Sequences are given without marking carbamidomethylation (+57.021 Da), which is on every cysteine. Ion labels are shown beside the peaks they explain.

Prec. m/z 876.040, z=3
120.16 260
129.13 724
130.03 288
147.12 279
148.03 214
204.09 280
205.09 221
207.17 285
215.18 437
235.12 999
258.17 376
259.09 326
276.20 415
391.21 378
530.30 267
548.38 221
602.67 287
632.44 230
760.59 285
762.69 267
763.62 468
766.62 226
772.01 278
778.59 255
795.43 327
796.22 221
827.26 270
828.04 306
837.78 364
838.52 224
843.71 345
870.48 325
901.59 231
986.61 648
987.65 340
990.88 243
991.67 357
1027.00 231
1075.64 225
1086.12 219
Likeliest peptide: no confident match
Measured neutral mass: 2625.098 Da

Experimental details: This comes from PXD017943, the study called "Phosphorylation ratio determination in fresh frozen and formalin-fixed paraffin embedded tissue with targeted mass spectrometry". The sample under study is from Homo sapiens. The sample: material: fresh frozen brain tissue; clinical group: normal brain. Data were collected on Orbitrap Fusion Lumos. Expect fragment mass errors of up to 0.5 m/z.